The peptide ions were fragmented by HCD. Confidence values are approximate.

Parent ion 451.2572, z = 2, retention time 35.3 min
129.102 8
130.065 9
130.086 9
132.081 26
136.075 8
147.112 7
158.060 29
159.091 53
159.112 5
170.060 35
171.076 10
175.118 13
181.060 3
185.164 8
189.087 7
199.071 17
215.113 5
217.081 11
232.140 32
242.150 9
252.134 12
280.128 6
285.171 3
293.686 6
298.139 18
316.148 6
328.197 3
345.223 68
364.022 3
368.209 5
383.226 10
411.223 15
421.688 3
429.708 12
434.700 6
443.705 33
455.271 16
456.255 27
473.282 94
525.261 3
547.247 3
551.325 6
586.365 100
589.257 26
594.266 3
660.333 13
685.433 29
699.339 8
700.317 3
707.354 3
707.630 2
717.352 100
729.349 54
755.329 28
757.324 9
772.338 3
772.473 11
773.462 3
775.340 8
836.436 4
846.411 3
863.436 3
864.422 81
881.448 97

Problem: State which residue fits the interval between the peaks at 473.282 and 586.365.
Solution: They sit 113.083 apart, and that matches leucine or isoleucine (L/I) (residue mass 113.084).

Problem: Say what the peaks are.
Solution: y1 at 175.118, y2 at 232.140, y3 at 345.223, y4 at 473.282, y5 at 586.365, y5(2+) at 293.686, y6 at 685.433, y7 at 772.473, b2 at 217.081, b3 at 316.148, y2-NH3 at 215.113, y3-NH3 at 328.197, y4-H2O at 455.271, y4-NH3 at 456.255, y5-NH3(2+) at 285.171, b2-H2O at 199.071, b3-H2O at 298.139, b4-H2O at 411.223, a2 at 189.087

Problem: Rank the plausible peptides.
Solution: ESVLQLGR (0.99)

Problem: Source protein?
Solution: Arfaptin-2 (ARFIP2, P53365), residues 141 to 148.

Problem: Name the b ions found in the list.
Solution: b2 and b3.

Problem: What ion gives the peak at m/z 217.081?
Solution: m/z 217.081: b2, the first 2 residues (ES), charge 1+.

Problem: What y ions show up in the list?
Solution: y1, y2, y3, y4, y5, y6 and y7.